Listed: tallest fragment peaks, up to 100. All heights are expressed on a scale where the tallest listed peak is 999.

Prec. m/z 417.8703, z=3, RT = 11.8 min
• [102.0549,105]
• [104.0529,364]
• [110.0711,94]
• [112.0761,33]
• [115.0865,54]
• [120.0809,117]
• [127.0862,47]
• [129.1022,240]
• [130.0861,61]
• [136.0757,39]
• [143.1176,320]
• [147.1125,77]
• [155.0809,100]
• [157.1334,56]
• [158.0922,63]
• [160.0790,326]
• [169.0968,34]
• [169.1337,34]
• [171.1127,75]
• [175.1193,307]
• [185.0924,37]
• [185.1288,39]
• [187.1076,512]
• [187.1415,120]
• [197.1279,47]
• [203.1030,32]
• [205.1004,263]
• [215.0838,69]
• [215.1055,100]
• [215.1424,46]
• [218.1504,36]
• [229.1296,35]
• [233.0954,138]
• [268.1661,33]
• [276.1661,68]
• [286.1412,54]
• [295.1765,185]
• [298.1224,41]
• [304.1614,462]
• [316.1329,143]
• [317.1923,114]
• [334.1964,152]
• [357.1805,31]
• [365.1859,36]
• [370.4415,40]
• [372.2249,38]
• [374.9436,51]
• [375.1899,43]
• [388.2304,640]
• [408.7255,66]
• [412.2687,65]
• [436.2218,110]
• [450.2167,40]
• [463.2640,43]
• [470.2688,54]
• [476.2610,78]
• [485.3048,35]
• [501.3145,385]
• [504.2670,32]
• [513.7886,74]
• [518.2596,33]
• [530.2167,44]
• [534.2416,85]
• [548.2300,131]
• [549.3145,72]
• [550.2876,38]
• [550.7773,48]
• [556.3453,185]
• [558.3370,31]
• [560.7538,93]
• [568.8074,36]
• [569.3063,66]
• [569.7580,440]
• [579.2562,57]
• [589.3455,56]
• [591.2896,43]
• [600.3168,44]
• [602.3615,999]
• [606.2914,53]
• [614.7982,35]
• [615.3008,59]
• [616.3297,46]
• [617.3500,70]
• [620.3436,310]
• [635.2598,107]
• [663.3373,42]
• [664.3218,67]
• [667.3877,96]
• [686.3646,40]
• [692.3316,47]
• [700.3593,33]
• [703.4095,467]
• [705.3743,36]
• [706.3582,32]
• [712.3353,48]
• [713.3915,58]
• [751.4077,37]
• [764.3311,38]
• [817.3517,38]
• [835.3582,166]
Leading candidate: LAREFSEDER
Certainty: almost certain, 99%
Lower-ranked matches: none
Modifications: none; Chemical formula: C52H82N16O20; Theoretical neutral mass: 1250.5891 Da; Error: -0.0 ppm; Bond coverage: 7 of 9; Taxon: Akkermansia muciniphila; Precursor neutral mass: 1250.589 Da; Order not shown by the fragments: R3-E4, E7-D8
Explained peaks: 304.1614 y2+ | 569.7580 y9++ | 175.1193 y1+ | 548.2300 y4+ | 120.0809 Imm-F | 635.2598 y5+ | 102.0549 Imm-E | 560.7538 y9-H2O++ | 534.2416 y8++ | 617.3500 b5+ | 158.0922 y1-NH3+ | 157.1334 a2+ | 589.3455 a5+ | 470.2688 b4+ | 600.3168 b5-NH3+ | 530.2167 y4-H2O+ | 686.3646 b6-H2O+ | 185.1288 b2+ | 764.3311 y6-H2O+

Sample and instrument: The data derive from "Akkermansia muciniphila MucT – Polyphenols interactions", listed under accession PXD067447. This one is from Akkermansia muciniphila ATCC BAA-835. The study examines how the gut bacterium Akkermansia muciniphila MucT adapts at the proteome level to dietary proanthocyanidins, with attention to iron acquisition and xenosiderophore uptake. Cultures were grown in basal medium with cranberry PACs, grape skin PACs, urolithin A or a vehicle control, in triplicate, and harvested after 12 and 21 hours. Experimental condition: strain: MucT (ATCC BAA-835); material: cells; medium: basal medium; treatment: vehicle control; time: 21 h. Proteins were proteolysed with trypsin. The measurements used Orbitrap Exploris 480 as the mass spectrometer and HCD for fragmentation.